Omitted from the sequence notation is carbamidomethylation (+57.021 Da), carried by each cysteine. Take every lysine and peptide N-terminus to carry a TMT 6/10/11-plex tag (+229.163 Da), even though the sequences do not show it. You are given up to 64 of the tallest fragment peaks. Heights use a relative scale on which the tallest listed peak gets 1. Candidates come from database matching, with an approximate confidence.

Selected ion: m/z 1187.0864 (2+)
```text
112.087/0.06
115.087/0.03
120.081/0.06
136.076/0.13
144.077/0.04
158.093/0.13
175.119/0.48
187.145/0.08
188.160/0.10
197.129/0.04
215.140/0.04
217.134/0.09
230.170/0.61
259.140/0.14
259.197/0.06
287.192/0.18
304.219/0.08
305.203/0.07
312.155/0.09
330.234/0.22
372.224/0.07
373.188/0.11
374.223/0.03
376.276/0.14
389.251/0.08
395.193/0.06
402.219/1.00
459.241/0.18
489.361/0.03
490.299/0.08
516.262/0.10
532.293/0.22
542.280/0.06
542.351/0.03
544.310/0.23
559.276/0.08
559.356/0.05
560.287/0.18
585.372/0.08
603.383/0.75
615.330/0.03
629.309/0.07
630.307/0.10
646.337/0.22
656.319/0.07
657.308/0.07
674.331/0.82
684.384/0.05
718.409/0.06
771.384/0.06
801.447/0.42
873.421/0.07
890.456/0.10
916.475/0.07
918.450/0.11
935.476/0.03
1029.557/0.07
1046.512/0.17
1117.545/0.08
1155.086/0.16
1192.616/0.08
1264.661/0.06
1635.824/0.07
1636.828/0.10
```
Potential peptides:
1. GDGTNPFQAYLDM[+15.9949]DLTLTR (0.99)
PTMs: oxidation on M13
Elemental formula: C100[13C]4H162N25[15N]O35S
Theoretical neutral mass: 2372.1521 Da
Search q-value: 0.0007
Protein: Reticulon-2 (Rtn2, O70622)
Observed mass: 2372.158 Da
Order not fixed by the main ion series: Y10-M13, L17-T18
Identified fragments:
112.087 → imm. R-NH3
120.081 → imm. F
136.076 → imm. Y
158.093 → y1-NH3
175.119 → y1
187.145 → int. LT-CO
197.129 → int. LT-H2O
215.140 → int. LT
230.170 → cleaved tag
259.140 → y2-NH3
259.197 → a1
287.192 → b1
372.224 → y3-NH3
373.188 → int. PFQ
374.223 → a2
389.251 → y3
402.219 → b2
459.241 → b3
490.299 → y4
532.293 → a4
542.280 → b4-H2O
560.287 → b4
585.372 → y5-H2O
603.383 → y5
646.337 → a5
656.319 → b5-H2O
657.308 → b5-NH3
674.331 → b5
718.409 → y6
771.384 → b6
801.447 → y7-CH4SO
890.456 → a7
916.475 → y8-CH4SO
918.450 → b7
1029.557 → y9-CH4SO
1046.512 → b8
1117.545 → b9
1155.086 → precursor-CH4SO²⁺
1192.616 → y10-CH4SO

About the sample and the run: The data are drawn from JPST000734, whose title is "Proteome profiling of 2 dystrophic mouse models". Sample organism: Mus musculus. Sample details: strain: C57BL/6 background; material: tibialis anterior muscle; health: mixed: healthy and Duchenne muscular dystrophy models; time: 80 weeks of age; multiplexed genotypes: wild type, mdx, mdx52 (3 mice each); fraction: IEF fraction 01. Digestion: trypsin. Tandem mass spectra were obtained on Q Exactive by means of HCD fragmentation.